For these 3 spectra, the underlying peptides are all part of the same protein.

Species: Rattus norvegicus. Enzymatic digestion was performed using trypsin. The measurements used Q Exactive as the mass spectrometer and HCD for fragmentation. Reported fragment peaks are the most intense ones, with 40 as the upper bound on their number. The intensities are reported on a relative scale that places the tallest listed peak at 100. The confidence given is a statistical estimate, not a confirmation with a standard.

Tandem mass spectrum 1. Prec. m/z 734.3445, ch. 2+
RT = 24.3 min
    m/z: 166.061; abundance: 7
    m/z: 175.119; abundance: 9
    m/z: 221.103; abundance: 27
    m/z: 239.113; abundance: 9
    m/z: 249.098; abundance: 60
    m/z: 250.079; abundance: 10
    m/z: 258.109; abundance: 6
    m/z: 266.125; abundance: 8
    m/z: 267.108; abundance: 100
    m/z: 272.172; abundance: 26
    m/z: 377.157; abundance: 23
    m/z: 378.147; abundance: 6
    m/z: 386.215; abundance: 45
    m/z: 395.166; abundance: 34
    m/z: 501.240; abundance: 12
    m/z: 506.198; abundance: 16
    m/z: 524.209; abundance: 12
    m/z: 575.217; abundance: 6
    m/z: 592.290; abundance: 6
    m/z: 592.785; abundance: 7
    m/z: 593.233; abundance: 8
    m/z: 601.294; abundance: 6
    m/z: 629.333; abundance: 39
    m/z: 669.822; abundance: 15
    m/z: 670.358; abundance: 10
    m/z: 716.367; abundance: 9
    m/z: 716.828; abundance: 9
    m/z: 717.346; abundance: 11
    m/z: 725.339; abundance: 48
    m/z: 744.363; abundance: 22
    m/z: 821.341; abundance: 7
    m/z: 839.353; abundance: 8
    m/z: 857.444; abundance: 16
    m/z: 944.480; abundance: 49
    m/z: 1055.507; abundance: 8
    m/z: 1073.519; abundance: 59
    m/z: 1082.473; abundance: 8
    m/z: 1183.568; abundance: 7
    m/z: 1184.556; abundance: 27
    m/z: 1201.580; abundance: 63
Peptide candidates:
1. EHQESLDKDNPR, secure
Fragment assignments:
    m/z: 166.061; abundance: 7; annotation: none
    m/z: 175.119; abundance: 9; annotation: y1
    m/z: 221.103; abundance: 27; annotation: none
    m/z: 239.113; abundance: 9; annotation: a2
    m/z: 249.098; abundance: 60; annotation: b2-H2O
    m/z: 250.079; abundance: 10; annotation: none
    m/z: 258.109; abundance: 6; annotation: int. QE
    m/z: 266.125; abundance: 8; annotation: int. HQ
    m/z: 267.108; abundance: 100; annotation: b2
    m/z: 272.172; abundance: 26; annotation: y2
    m/z: 377.157; abundance: 23; annotation: b3-H2O
    m/z: 378.147; abundance: 6; annotation: none
    m/z: 386.215; abundance: 45; annotation: y3
    m/z: 395.166; abundance: 34; annotation: b3
    m/z: 501.240; abundance: 12; annotation: y4
    m/z: 506.198; abundance: 16; annotation: b4-H2O
    m/z: 524.209; abundance: 12; annotation: b4
    m/z: 575.217; abundance: 6; annotation: none
    m/z: 592.290; abundance: 6; annotation: y10-H2O^2+
    m/z: 592.785; abundance: 7; annotation: y10-NH3^2+
    m/z: 593.233; abundance: 8; annotation: b5-H2O
    m/z: 601.294; abundance: 6; annotation: y10^2+
    m/z: 629.333; abundance: 39; annotation: y5
    m/z: 669.822; abundance: 15; annotation: y11^2+
    m/z: 670.358; abundance: 10; annotation: none
    m/z: 716.367; abundance: 9; annotation: none
    m/z: 716.828; abundance: 9; annotation: none
    m/z: 717.346; abundance: 11; annotation: none
    m/z: 725.339; abundance: 48; annotation: precursor-H2O^2+
    m/z: 744.363; abundance: 22; annotation: y6
    m/z: 821.341; abundance: 7; annotation: b7-H2O
    m/z: 839.353; abundance: 8; annotation: b7
    m/z: 857.444; abundance: 16; annotation: y7
    m/z: 944.480; abundance: 49; annotation: y8
    m/z: 1055.507; abundance: 8; annotation: y9-H2O
    m/z: 1073.519; abundance: 59; annotation: y9
    m/z: 1082.473; abundance: 8; annotation: b9
    m/z: 1183.568; abundance: 7; annotation: y10-H2O
    m/z: 1184.556; abundance: 27; annotation: y10-NH3
    m/z: 1201.580; abundance: 63; annotation: y10

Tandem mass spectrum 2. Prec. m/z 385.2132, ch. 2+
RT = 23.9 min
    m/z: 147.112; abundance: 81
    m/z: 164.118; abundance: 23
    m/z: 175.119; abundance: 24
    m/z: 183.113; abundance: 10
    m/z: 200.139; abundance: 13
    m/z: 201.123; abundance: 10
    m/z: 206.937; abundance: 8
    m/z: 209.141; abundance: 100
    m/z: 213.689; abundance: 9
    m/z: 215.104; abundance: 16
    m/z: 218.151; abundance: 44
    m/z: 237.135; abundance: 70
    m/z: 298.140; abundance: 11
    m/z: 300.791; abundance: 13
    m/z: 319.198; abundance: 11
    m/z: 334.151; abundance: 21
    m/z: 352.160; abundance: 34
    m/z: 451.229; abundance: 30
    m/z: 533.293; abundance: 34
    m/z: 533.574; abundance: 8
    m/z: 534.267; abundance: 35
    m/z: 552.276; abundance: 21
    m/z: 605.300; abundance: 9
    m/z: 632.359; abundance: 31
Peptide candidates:
1. HVDVTAK, secure
Fragment assignments:
    m/z: 147.112; abundance: 81; annotation: y1
    m/z: 164.118; abundance: 23; annotation: none
    m/z: 175.119; abundance: 24; annotation: none
    m/z: 183.113; abundance: 10; annotation: none
    m/z: 200.139; abundance: 13; annotation: y2-H2O
    m/z: 201.123; abundance: 10; annotation: y2-NH3
    m/z: 206.937; abundance: 8; annotation: none
    m/z: 209.141; abundance: 100; annotation: a2
    m/z: 213.689; abundance: 9; annotation: none
    m/z: 215.104; abundance: 16; annotation: int. VD
    m/z: 218.151; abundance: 44; annotation: y2
    m/z: 237.135; abundance: 70; annotation: b2
    m/z: 298.140; abundance: 11; annotation: none
    m/z: 300.791; abundance: 13; annotation: none
    m/z: 319.198; abundance: 11; annotation: y3
    m/z: 334.151; abundance: 21; annotation: b3-H2O
    m/z: 352.160; abundance: 34; annotation: b3
    m/z: 451.229; abundance: 30; annotation: b4
    m/z: 533.293; abundance: 34; annotation: y5
    m/z: 533.574; abundance: 8; annotation: none
    m/z: 534.267; abundance: 35; annotation: b5-H2O
    m/z: 552.276; abundance: 21; annotation: b5
    m/z: 605.300; abundance: 9; annotation: b6-H2O
    m/z: 632.359; abundance: 31; annotation: y6

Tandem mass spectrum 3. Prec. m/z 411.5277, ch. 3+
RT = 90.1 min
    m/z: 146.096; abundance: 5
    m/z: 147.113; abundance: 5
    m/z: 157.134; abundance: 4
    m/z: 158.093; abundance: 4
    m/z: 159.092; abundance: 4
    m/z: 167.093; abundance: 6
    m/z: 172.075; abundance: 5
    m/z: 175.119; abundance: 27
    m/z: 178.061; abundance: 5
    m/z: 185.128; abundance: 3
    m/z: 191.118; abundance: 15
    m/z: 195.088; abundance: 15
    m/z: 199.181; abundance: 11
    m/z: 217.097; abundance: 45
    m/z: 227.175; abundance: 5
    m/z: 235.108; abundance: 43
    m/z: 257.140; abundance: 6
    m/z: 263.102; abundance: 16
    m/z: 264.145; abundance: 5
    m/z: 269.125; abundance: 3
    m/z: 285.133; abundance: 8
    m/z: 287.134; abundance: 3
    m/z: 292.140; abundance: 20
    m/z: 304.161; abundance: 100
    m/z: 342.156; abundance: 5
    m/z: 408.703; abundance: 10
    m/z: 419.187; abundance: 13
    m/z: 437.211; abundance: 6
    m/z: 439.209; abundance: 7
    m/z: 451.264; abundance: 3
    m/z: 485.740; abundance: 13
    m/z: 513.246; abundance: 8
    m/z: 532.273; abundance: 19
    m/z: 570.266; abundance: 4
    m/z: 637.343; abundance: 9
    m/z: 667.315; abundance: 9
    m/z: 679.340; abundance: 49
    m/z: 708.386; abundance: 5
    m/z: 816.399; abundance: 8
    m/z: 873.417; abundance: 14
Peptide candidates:
1. FDPGHFLDER, secure
Fragment assignments:
    m/z: 146.096; abundance: 5; annotation: none
    m/z: 147.113; abundance: 5; annotation: none
    m/z: 157.134; abundance: 4; annotation: none
    m/z: 158.093; abundance: 4; annotation: y1-NH3
    m/z: 159.092; abundance: 4; annotation: none
    m/z: 167.093; abundance: 6; annotation: int. GH-CO
    m/z: 172.075; abundance: 5; annotation: none
    m/z: 175.119; abundance: 27; annotation: y1
    m/z: 178.061; abundance: 5; annotation: none
    m/z: 185.128; abundance: 3; annotation: none
    m/z: 191.118; abundance: 15; annotation: none
    m/z: 195.088; abundance: 15; annotation: int. GH
    m/z: 199.181; abundance: 11; annotation: none
    m/z: 217.097; abundance: 45; annotation: none
    m/z: 227.175; abundance: 5; annotation: none
    m/z: 235.108; abundance: 43; annotation: a2
    m/z: 257.140; abundance: 6; annotation: int. HF-CO
    m/z: 263.102; abundance: 16; annotation: b2
    m/z: 264.145; abundance: 5; annotation: none
    m/z: 269.125; abundance: 3; annotation: none
    m/z: 285.133; abundance: 8; annotation: int. HF
    m/z: 287.134; abundance: 3; annotation: y2-NH3
    m/z: 292.140; abundance: 20; annotation: int. PGH
    m/z: 304.161; abundance: 100; annotation: y2
    m/z: 342.156; abundance: 5; annotation: int. GHF
    m/z: 408.703; abundance: 10; annotation: y6^2+
    m/z: 419.187; abundance: 13; annotation: y3
    m/z: 437.211; abundance: 6; annotation: y7^2+
    m/z: 439.209; abundance: 7; annotation: int. PGHF
    m/z: 451.264; abundance: 3; annotation: none
    m/z: 485.740; abundance: 13; annotation: y8^2+
    m/z: 513.246; abundance: 8; annotation: int. HFLD
    m/z: 532.273; abundance: 19; annotation: y4
    m/z: 570.266; abundance: 4; annotation: none
    m/z: 637.343; abundance: 9; annotation: none
    m/z: 667.315; abundance: 9; annotation: int. PGHFLD
    m/z: 679.340; abundance: 49; annotation: y5
    m/z: 708.386; abundance: 5; annotation: none
    m/z: 816.399; abundance: 8; annotation: y6
    m/z: 873.417; abundance: 14; annotation: y7

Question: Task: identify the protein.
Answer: Cytochrome P450 2C11 (Cyp2c11, P08683).

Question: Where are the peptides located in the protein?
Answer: EHQESLDKDNPR (250-261), HVDVTAK (316-322), FDPGHFLDER (407-416).

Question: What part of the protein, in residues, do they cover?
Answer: Residue count: 29 covered of 500 total (6%).